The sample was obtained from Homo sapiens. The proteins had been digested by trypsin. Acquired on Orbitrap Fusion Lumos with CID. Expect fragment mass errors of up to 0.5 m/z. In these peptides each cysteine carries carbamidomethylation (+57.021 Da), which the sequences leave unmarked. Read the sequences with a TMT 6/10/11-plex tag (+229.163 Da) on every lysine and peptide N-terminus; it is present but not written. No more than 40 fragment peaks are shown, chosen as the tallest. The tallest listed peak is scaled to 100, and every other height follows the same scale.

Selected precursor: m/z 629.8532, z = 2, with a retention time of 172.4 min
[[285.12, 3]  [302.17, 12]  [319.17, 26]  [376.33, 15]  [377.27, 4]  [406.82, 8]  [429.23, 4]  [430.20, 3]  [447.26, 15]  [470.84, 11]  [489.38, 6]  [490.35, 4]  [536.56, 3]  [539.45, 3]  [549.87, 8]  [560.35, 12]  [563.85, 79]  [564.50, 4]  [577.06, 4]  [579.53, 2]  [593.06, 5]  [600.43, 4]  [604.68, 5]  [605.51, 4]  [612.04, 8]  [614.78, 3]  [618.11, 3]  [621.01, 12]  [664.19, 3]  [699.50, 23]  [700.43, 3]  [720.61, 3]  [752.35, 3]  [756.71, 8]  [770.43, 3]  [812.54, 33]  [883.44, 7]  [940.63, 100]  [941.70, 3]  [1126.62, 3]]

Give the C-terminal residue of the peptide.
Asparagine, written N.

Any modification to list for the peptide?
No reportable modification.

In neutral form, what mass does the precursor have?
By the relation M = (m/z − 1.00728) × 2, M is 1257.692 Da.

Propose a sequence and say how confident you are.
LEQVLQWN
Match probability: 0.99
Alternatives: n/a

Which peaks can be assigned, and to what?
319.17 y2+ +WN, 447.26 y3+ +Q, 560.35 y4+ +L, 600.43 b3+ +LEQ, 699.50 b4+ +V, 812.54 b5+ +L, 940.63 b6+ +Q, 1126.62 b7+ +W, 302.17 y2-NH3+, 429.23 y3-H2O+, 770.43 y6-NH3+, 621.01 parent-H2O++, 700.43 b4+ isotope, 941.70 b6+ isotope

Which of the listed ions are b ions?
b3, b4, b5, b6 and b7.

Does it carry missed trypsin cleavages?
No, none.

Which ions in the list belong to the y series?
y2, y3 and y4.